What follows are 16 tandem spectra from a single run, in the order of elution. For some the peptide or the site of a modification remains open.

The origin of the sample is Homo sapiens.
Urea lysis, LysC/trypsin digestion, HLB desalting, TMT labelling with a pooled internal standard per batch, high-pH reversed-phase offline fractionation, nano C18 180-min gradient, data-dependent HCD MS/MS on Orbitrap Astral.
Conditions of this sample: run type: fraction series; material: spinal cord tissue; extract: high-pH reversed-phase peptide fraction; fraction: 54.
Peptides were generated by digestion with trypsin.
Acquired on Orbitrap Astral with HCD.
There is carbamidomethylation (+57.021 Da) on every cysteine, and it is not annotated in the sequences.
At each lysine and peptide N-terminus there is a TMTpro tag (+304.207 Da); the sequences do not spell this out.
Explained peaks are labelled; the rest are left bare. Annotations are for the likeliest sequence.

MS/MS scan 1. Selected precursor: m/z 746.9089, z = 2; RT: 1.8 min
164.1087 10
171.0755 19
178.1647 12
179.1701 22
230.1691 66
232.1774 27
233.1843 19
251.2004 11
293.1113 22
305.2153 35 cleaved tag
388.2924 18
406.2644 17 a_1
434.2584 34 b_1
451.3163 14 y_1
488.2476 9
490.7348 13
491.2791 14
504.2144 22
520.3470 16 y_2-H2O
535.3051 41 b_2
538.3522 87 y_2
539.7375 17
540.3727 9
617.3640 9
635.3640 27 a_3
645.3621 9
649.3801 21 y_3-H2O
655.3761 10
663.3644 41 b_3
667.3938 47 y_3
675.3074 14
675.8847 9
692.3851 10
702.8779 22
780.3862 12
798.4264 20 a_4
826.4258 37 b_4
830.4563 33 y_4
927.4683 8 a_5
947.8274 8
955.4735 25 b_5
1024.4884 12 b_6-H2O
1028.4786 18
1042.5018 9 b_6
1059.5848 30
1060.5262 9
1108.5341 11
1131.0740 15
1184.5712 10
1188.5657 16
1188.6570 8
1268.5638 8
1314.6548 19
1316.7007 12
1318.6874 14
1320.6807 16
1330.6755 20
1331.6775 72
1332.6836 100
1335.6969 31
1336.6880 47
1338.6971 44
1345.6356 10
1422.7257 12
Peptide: ETQYESK, 0.99
Mass error: -2.3 ppm | Explained intensity: 36% | Residues whose order the peaks leave open: none

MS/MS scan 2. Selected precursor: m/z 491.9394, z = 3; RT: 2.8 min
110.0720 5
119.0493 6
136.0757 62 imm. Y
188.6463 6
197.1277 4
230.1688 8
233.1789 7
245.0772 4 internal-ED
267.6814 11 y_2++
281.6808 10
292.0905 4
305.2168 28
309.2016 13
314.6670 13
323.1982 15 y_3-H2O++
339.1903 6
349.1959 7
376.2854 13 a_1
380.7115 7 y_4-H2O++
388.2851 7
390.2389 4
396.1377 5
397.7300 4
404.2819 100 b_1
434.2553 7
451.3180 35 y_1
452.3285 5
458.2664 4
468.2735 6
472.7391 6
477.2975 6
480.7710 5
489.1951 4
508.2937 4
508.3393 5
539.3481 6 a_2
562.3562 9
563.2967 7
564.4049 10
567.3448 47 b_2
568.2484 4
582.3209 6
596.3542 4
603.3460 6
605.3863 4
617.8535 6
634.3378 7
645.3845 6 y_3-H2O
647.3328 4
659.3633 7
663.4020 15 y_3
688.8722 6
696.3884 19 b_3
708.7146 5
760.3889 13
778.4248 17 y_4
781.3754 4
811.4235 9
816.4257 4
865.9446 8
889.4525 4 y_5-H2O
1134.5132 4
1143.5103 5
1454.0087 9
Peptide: VYEDET[-18.0106]K, 0.75; or VYEDE[-18.0106]TK, 0.15
The fragments leave the site open.

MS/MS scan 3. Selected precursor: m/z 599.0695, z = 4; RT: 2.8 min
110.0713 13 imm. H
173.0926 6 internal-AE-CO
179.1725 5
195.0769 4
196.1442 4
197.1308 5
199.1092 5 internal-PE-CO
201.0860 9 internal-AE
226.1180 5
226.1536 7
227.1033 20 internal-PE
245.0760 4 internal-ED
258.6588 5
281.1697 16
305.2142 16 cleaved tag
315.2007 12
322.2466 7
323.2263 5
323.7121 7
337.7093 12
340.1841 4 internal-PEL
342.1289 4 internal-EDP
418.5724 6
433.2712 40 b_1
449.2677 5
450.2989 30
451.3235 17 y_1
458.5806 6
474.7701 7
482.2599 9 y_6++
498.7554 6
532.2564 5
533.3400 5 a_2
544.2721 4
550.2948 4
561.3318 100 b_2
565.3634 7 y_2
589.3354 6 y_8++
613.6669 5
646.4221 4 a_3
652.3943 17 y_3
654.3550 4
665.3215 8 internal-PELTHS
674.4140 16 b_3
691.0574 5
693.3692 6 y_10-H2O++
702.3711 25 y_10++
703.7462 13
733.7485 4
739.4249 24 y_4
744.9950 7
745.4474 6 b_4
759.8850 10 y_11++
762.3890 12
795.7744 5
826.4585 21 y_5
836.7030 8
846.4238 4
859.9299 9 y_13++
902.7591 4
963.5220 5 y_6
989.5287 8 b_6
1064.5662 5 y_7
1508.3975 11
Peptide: QQIAEDPELTHSSSNK selected as M+1, 0.99
Explained intensity: 64% | Residues whose order the peaks leave open: P7-E8

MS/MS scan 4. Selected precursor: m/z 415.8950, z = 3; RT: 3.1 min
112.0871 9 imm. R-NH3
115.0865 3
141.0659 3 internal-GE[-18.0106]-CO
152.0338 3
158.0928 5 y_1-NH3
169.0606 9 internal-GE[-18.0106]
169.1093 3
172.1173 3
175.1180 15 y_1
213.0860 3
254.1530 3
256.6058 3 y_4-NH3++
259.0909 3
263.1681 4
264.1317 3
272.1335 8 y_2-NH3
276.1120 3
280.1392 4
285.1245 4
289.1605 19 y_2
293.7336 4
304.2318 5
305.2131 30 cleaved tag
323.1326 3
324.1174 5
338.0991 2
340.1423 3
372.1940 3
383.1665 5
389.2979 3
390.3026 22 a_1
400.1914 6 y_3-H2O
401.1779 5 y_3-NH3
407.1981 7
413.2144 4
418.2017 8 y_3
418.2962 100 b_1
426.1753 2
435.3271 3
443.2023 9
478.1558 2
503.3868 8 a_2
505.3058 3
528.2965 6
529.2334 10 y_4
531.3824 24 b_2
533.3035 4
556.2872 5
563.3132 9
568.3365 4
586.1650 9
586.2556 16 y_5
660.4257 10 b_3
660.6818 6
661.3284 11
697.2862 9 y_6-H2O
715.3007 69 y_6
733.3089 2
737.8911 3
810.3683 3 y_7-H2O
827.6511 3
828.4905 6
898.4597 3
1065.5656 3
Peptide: LLEGE[-18.0106]ENR, 0.75; or LLEGEE[-18.0106]NR, 0.10
The fragments leave the site open.

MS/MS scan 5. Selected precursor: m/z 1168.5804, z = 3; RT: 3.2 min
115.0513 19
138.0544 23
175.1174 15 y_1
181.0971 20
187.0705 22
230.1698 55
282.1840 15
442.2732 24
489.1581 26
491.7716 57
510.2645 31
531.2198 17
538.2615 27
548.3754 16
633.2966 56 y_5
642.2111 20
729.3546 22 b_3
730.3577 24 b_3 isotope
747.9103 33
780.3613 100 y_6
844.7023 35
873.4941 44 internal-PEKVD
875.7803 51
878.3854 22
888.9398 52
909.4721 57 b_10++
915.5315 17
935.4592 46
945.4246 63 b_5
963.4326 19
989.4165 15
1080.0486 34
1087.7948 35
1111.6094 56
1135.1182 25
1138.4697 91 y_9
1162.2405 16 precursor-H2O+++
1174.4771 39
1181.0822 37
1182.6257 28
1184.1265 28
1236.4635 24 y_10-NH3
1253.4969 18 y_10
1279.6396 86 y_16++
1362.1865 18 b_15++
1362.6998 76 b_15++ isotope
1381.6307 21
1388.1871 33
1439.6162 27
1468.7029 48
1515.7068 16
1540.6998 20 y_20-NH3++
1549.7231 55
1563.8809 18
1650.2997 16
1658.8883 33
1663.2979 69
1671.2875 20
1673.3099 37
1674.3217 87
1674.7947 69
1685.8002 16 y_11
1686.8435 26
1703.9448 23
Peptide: TYCSEPEKVDKDNEDFQESNR selected as M+1, 0.85
Explained intensity: 33% | Residues whose order the peaks leave open: T1-C3, S4-E5, P6-D10, N13-D15, Q17-N20

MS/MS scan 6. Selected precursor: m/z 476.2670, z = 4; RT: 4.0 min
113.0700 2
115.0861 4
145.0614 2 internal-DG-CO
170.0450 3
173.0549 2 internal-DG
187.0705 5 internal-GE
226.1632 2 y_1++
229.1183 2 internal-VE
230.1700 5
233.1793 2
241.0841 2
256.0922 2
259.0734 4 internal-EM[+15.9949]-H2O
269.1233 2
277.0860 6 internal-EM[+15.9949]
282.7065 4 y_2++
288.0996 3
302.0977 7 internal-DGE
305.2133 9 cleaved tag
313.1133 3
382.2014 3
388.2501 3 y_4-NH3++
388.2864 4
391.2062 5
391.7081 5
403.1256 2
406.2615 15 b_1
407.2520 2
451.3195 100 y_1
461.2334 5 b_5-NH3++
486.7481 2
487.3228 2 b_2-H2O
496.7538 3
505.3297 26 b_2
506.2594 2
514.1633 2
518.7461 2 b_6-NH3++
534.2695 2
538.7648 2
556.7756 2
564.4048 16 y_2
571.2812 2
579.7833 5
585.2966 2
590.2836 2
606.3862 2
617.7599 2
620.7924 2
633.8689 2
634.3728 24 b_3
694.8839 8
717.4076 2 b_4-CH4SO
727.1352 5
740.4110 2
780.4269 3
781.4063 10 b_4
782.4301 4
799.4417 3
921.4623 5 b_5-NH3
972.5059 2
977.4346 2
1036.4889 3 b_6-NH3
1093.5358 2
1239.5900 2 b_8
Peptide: TVEM[+15.9949]R[+0.9840]DGEVIK, 0.90
Mass error: -1.9 ppm | Explained intensity: 70% | Residues whose order the peaks leave open: R5-E8

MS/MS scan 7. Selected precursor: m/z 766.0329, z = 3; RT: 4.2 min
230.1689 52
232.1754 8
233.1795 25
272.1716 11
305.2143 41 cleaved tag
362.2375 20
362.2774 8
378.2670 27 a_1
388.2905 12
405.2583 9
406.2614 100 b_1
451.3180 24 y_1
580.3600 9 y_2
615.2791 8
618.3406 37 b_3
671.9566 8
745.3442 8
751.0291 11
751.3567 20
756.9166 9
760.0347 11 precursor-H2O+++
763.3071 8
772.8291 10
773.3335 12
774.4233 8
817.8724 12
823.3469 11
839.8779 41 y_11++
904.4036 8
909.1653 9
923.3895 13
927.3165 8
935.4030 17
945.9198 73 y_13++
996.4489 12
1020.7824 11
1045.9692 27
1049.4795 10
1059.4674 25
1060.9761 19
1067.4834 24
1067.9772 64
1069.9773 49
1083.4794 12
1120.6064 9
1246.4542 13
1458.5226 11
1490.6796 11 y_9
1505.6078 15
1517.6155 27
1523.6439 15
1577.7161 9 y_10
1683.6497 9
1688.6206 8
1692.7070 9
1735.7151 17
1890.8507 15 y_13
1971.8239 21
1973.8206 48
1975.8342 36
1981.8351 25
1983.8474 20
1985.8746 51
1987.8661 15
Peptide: TPDTSTYCYETAEK + a sodium ion in place of a proton (+21.982 Da) (site open), 0.30

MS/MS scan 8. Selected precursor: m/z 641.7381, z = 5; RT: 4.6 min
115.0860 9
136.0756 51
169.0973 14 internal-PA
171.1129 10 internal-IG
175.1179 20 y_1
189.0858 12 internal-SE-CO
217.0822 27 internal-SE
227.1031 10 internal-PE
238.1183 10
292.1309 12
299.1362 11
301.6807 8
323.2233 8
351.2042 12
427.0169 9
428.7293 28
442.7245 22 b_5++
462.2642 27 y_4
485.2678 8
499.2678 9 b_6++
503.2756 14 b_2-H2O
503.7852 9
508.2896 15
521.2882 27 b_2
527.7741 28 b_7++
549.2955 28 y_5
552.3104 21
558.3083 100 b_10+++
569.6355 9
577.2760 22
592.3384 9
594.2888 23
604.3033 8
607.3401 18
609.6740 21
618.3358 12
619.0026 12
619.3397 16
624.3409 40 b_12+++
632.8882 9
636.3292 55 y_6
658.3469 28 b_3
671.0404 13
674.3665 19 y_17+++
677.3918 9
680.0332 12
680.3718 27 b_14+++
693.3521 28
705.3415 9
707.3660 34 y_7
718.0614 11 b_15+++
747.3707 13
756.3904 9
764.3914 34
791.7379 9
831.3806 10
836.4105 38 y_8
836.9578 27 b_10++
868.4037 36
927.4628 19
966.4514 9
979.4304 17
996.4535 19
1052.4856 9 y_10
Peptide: TDHPEIGEGKPTPALSEEASSSSIR selected as M+1, 0.99
Explained intensity: 51% | Residues whose order the peaks leave open: T1-D2, P4-E5, G9-K10, P11-T12, P13-A14, S16-E17, S22-I24

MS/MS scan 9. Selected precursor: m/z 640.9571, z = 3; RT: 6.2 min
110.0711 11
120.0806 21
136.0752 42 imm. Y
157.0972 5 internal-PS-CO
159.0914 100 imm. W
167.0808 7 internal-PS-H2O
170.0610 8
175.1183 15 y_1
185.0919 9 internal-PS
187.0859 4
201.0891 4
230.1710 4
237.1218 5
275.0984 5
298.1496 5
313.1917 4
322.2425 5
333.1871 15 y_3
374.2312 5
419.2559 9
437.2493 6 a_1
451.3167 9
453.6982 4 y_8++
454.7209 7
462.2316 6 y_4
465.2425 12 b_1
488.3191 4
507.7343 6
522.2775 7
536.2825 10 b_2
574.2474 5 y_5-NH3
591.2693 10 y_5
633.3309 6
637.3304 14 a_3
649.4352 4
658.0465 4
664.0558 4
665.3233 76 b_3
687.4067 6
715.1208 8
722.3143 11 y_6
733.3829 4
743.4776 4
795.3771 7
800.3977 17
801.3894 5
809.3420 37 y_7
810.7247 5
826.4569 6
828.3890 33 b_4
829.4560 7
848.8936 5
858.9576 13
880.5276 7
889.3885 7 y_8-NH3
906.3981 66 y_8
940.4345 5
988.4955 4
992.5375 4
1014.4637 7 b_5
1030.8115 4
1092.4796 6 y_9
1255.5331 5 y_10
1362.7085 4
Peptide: CAEYWPSMEEGTR selected as M+1, 0.99
Explained intensity: 66% | Residues whose order the peaks leave open: G11-T12

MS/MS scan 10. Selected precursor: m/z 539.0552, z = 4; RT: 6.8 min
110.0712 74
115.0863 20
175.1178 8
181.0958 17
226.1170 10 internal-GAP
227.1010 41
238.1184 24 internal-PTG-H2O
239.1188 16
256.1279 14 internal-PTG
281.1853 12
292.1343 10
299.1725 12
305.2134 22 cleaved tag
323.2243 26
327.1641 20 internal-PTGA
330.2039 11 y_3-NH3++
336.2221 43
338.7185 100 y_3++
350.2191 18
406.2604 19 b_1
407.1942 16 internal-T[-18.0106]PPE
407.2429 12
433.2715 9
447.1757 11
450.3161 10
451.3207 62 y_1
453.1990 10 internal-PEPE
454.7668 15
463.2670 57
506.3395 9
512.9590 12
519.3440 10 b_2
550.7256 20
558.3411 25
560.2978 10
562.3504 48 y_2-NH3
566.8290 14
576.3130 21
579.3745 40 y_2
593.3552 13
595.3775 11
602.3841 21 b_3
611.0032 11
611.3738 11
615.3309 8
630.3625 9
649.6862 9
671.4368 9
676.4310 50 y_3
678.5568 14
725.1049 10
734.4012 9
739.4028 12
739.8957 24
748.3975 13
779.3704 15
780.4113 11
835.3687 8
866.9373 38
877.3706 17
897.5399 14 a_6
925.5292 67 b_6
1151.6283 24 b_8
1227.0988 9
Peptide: TIT[-18.0106]PPEPEPTGAPQK, 0.85
Mass error: -5.0 ppm | Explained intensity: 43% | Residues whose order the peaks leave open: P4-E6, P7-E8, P9-A12

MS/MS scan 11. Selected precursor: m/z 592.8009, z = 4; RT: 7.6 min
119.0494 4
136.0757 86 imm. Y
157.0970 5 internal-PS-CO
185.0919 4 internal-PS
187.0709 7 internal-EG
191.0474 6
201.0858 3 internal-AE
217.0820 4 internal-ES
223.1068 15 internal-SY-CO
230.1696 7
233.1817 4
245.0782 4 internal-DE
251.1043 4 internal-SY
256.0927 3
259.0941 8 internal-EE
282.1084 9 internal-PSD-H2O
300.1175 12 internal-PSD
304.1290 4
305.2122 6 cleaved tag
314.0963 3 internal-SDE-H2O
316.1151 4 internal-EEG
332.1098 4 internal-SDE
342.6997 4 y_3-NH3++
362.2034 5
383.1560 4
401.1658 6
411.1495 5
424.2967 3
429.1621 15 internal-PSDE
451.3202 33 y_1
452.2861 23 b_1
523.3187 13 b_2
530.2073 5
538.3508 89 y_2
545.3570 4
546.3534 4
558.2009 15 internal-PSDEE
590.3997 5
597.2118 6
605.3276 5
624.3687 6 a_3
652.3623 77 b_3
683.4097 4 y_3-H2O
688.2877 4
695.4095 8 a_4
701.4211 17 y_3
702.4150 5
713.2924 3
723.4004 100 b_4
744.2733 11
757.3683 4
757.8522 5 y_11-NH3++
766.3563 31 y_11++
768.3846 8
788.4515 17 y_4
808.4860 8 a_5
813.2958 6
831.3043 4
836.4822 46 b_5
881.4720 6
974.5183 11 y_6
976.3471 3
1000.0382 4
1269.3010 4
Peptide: FAEALPSDEEGESYSK selected as M+1, 0.99
Explained intensity: 83% | Residues whose order the peaks leave open: P6-E10, G11-E12

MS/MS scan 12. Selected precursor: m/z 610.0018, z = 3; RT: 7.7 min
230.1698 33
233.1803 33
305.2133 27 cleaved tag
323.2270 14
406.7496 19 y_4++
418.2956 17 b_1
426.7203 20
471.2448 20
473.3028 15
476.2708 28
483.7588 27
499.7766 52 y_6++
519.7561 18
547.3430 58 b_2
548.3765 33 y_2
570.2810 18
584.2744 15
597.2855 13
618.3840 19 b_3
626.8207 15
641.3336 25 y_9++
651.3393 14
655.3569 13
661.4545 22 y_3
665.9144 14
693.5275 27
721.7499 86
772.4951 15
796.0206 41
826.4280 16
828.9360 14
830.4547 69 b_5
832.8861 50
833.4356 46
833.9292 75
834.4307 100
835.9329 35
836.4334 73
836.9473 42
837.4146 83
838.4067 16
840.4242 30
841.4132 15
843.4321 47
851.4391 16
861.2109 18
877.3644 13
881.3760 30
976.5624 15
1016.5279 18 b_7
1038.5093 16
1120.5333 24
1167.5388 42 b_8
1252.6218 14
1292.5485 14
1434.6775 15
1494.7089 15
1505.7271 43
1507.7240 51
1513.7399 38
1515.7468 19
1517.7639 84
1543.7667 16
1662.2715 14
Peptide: LEAPDADELPK and a sodium ion in place of a proton (+21.982 Da), position not fixed by the fragments, 0.90

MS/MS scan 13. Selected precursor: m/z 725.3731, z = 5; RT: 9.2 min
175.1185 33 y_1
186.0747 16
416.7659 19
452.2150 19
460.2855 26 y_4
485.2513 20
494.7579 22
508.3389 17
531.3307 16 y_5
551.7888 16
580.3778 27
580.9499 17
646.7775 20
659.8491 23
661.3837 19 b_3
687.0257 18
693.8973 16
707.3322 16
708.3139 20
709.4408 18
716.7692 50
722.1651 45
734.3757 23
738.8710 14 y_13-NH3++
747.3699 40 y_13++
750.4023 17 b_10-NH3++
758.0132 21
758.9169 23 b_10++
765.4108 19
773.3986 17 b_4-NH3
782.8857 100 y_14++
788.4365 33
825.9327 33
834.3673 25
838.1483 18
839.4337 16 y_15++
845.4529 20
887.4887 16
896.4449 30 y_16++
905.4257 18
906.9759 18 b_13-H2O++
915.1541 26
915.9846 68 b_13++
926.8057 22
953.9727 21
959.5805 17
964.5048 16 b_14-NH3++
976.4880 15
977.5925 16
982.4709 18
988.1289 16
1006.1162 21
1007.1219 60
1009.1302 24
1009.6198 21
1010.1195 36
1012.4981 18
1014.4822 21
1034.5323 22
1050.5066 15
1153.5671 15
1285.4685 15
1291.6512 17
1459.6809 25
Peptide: LQDETNLRLEAENNLAAYRQEADEATLAR selected as M+1, 0.90
Explained intensity: 30% | Residues whose order the peaks leave open: L1-D3, E4-E10, A11-N13, A17-E24, T26-A28

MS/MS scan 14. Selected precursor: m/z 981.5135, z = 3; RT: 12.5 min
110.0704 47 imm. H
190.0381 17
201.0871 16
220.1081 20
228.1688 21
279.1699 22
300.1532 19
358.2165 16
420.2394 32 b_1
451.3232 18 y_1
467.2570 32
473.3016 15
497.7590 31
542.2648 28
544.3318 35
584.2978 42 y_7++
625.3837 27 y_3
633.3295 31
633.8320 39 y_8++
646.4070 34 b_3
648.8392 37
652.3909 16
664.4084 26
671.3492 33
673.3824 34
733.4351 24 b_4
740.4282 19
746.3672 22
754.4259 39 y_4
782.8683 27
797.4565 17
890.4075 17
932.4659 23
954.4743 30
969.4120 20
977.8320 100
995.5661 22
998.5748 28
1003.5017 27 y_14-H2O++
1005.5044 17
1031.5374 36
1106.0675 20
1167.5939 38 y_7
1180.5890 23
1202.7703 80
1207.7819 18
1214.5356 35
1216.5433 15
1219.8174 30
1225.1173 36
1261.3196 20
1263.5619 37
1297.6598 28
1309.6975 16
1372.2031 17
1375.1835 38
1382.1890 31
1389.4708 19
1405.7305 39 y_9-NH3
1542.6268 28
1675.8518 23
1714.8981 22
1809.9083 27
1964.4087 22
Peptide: DIISIAEDEDLRVHFEESSK selected as M+2, 0.40

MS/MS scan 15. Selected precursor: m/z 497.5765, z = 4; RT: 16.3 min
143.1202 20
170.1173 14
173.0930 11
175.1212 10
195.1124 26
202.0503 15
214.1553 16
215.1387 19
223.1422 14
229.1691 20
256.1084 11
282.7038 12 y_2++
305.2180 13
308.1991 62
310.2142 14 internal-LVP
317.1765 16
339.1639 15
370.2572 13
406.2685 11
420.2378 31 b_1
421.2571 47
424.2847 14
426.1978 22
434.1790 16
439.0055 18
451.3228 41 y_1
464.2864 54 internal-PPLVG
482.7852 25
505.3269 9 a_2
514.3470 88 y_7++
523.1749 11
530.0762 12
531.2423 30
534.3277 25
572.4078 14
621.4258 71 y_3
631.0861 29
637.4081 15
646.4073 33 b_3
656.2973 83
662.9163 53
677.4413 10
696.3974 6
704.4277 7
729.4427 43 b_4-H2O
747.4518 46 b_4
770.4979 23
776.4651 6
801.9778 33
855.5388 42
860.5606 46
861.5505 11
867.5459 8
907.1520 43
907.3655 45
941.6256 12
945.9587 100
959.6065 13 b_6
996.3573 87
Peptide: DLLTLVPPLVGLK selected as M+1, 0.99
Explained intensity: 27% | Residues whose order the peaks leave open: L5-V6, P7-V10

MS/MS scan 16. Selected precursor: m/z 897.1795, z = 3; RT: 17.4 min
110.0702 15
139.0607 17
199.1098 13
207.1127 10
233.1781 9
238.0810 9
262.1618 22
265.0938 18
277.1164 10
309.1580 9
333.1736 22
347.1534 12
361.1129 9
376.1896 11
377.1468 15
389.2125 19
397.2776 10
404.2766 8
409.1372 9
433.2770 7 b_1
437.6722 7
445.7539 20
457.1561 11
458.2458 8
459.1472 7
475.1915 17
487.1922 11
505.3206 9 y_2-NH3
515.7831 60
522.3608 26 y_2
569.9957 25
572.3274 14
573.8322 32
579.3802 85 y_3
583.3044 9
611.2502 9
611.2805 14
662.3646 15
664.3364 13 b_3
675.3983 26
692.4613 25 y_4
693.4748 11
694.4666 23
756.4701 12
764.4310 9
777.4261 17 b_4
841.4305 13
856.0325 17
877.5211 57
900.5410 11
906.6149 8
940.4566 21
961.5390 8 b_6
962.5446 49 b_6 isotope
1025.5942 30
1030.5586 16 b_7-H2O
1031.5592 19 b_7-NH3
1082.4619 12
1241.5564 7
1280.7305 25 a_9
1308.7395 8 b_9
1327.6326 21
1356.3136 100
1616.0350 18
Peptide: QACILASIFETTGSVLLGAK selected as M+2, 0.90
Explained intensity: 25% | Residues whose order the peaks leave open: A2-C3, L5-A6, S7-F9, E10-L16, A19-K20